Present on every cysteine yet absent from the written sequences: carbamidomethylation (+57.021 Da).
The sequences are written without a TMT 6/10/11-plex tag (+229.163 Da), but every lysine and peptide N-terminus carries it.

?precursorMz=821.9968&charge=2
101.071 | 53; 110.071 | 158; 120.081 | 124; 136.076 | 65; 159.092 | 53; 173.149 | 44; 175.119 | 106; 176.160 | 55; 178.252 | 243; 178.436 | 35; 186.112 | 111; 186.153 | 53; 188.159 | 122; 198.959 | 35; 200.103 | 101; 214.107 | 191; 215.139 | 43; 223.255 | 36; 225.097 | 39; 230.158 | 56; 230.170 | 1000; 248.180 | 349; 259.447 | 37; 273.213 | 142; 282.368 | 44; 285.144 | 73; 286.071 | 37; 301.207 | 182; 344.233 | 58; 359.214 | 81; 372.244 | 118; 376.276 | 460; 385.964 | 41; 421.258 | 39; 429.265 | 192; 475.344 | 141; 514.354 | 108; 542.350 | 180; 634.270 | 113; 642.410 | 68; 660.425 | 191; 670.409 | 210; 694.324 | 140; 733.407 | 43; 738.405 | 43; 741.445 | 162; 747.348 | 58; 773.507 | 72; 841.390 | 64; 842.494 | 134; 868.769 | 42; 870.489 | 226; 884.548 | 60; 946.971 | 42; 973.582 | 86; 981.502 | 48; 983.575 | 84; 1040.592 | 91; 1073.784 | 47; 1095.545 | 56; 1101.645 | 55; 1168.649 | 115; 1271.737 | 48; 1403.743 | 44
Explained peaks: y1 (376.276) | y2 (475.344) | y4 (660.425) | y5 (773.507) | y7 (973.582) | y8 (1101.645) | b1 (301.207) | b2 (372.244) | b3 (429.265) | b4 (542.350) | b5 (670.409) | b6 (741.445) | b7 (870.489) | b8 (983.575) | b9 (1040.592) | b10 (1168.649) | y4-H2O (642.410) | y6-H2O (884.548) | a1 (273.213) | a4 (514.354) | a7 (842.494) | immonium Q (101.071) | intact tag (230.170)
Peptide: AAGLQAEIGQVK
Conf.: almost certain
Formula: C67[13C]8H129N17[15N]2O21
Matched intensity: 56%
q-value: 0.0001
From protein: ELKS/Rab6-interacting/CAST family member 1 (ERC1, Q8IUD2)
Protein's organism: Homo sapiens

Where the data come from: This one is from Homo sapiens. The sample: material: secretome (cell culture supernatant). Enzymatic digestion was performed using trypsin. The instrument used was Q Exactive.